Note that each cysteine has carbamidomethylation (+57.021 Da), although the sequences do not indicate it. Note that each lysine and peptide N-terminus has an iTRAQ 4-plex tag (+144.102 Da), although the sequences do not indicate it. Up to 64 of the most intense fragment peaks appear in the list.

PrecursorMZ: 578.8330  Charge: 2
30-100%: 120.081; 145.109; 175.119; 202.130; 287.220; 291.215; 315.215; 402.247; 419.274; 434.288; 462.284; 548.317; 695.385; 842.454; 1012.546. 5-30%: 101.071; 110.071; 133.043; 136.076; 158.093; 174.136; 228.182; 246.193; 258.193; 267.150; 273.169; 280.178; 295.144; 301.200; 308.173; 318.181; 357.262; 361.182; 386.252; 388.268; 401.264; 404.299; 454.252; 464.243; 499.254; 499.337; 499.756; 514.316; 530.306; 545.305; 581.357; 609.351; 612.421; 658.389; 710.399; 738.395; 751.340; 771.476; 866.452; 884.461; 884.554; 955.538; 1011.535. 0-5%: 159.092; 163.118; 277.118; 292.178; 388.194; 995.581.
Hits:
1. GLFFEQK (0.99)
Mods: only the fixed ones
Theoretical neutral mass: 1155.6532 Da
Share of listed intensity explained: 69%
From protein: Sterile alpha motif domain-containing protein 15 (Samd15, F6XZJ7)
Neutral mass: 1155.651 Da
Stretches of unproven order: none
Fragment annotation:
ion	m/z
imm. Q	101.071
imm. F	120.081
cleaved tag	145.109
a1	174.136
b1	202.130
internal FF-CO	267.150
internal FE	277.118
a2	287.220
y1	291.215
internal FF	295.144
b2	315.215
y2-H2O	401.264
y2-NH3	402.247
y2	419.274
a3	434.288
b3	462.284
y3-H2O	530.306
y3	548.317
a4	581.357
b4	609.351
y4	695.385
a5	710.399
b5	738.395
y5	842.454
b6	866.452
y6	955.538

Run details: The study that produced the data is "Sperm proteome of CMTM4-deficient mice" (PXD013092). Organism: Mus musculus. Conditions of this sample: material: sperm; itraq mix: Cmtm4 knockout and wild type. The protein sample was treated with trypsin for digestion. Data acquired on Q Exactive.